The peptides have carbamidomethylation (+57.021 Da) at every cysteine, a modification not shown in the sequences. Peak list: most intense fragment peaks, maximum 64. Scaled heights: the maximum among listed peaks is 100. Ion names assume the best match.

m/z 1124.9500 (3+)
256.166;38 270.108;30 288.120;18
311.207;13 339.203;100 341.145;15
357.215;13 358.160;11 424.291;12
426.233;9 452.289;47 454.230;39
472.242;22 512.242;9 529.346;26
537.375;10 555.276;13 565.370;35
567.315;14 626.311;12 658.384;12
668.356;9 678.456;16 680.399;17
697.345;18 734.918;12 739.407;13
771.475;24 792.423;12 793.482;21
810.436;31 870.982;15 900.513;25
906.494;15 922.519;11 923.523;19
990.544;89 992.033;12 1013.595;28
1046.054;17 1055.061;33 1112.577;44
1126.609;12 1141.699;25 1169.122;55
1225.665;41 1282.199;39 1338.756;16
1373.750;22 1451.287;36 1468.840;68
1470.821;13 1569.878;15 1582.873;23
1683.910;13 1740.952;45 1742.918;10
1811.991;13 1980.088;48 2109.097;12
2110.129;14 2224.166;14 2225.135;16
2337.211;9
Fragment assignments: y4 = 529.346 | y5 +E = 658.384 | y6 +L = 771.475 | y7 +E = 900.513 | y8 +L = 1013.595 | y9 +K = 1141.699 | y12 +PTE = 1468.840 | y12++ = 734.918 | y13 +N = 1582.873 | y14 +T = 1683.910 | y15 +G = 1740.952 | y15++ = 870.982 | y16 +A = 1811.991 | y16++ = 906.494 | y18 +PA = 1980.088 | y18++ = 990.544 | y19 +E = 2109.097 | y19++ = 1055.061 | y20 +D = 2224.166 | y20++ = 1112.577 | y21 +L = 2337.211 | y21++ = 1169.122 | y22++ +L = 1225.665 | y23++ +L = 1282.199 | y24++ +I = 1338.756 | y26++ +PQ = 1451.287 | b3 +ALA = 256.166 | b4 +T = 357.215 | b5 +D = 472.242 | b7 +PQ = 697.345 | b8 +I = 810.436 | b9 +L = 923.523 | y19-H2O++ = 1046.054 | b4-H2O = 339.203 | b5-H2O = 454.230 | b8-H2O = 792.423 | internal ATD-H2O = 270.108 | internal ATD = 288.120 | internal DPQ = 341.145 | internal LDE = 358.160 | internal PQIL = 452.289 | internal PQILL = 565.370 | internal PQILLL = 678.456
ID: ALATDPQILLLDEPAAGTNPTEKLELEQLIR
Reliability: almost certain, 99%
Chemical formula: C149H250N38O50
Monoisotopic mass: 3371.8188 Da
Error: +2.8 ppm
Matched intensity: 82%
Backbone bonds with an ion: 21 of 30
Measured neutral mass: 3371.828 Da
Residues whose order the peaks leave open: A1-A3, P6-Q7, P14-A15, P20-E22, Q28-R31

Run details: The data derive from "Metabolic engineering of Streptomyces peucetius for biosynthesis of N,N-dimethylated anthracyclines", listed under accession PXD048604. Sample from Streptomyces peucetius subsp. caesius. Digested with trypsin. MS2 spectra: HCD, acquired on Q Exactive HF.